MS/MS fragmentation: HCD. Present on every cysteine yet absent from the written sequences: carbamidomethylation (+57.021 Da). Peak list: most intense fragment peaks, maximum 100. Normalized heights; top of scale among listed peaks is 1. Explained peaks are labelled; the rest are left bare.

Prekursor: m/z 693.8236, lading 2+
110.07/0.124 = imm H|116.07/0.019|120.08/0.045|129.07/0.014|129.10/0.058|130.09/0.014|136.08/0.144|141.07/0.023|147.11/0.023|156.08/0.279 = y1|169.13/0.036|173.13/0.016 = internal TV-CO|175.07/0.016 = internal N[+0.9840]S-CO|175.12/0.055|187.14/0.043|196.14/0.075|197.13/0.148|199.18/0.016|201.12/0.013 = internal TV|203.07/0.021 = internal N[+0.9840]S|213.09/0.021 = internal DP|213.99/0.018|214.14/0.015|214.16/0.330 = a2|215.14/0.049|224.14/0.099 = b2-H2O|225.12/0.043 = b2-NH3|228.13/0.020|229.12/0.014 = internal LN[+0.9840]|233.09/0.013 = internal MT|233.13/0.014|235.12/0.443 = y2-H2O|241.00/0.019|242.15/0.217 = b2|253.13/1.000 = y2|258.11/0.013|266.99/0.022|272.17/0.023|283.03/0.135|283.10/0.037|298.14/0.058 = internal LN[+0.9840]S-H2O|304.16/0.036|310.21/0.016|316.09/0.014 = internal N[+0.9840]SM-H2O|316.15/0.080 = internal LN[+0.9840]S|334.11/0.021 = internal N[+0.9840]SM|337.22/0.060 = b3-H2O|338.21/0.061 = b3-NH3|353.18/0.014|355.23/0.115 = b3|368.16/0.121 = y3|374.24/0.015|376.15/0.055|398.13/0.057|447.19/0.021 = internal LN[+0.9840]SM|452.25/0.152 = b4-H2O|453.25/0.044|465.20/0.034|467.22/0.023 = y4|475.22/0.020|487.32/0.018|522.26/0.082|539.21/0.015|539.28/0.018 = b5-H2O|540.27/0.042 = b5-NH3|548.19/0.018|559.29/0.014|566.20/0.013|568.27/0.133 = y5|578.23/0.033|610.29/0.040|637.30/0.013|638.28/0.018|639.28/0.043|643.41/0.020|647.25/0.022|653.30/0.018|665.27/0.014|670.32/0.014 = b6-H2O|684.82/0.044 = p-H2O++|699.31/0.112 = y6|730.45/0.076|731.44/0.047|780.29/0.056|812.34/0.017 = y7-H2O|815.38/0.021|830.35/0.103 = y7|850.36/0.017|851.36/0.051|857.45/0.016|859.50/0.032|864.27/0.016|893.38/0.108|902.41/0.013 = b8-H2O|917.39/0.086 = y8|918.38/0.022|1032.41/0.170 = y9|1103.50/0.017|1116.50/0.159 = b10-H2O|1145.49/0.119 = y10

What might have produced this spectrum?
QLLN[+0.9840]SMMTVDPH
Estimated probability: 0.99